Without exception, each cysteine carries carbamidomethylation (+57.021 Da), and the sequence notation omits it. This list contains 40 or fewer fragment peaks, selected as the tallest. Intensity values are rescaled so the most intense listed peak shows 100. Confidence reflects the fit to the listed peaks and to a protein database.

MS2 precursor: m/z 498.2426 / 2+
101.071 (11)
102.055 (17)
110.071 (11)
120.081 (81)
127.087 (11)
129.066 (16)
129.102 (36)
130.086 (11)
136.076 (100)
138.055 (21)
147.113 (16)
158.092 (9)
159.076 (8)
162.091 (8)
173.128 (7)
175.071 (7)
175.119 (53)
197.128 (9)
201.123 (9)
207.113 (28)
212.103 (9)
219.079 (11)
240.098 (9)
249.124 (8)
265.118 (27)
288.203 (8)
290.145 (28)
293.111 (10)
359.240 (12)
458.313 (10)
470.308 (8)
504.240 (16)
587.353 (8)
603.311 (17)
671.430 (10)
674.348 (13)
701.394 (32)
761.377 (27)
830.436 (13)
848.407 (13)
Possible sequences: {"FSSAVVDDR": "high, 99%"}
Modified residues: none | Chemical formula: C42H66N12O16 | Precursor error: -1.3 ppm | Intensity explained: 38% | Backbone bonds with an ion: 7 of 8 | From protein: D-3-phosphoglycerate dehydrogenase (D9Q98_005375, A0A9D4YW19) | Location: 499-507 | Protein's organism: Chlorella vulgaris | Neutral mass: 994.471 Da | Order taken from the database: V6-D7
Assigned peaks:
120.081  imm F
158.092  y(1)-NH3
175.119  y(1)
207.113  a(2)
290.145  y(2)
504.240  y(4)
603.311  y(5)
674.348  y(6)
761.377  y(7)
848.407  y(8)
Another precursor seems to contribute: YENEVALR, charge 2, m/z 497.25; its peaks: y(2) 288.203, b(2) 293.111, y(3) 359.240, y(5) 587.353, y(6) 701.394, y(7) 830.436

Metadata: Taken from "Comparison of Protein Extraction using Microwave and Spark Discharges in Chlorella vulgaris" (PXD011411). Species: Chlorella vulgaris. The sample: material: whole cells; treatment: spark discharge; extract: pellet; time: directly processed. The digestion used trypsin. Mass spectrometer: Q Exactive. Fragmentation method: HCD.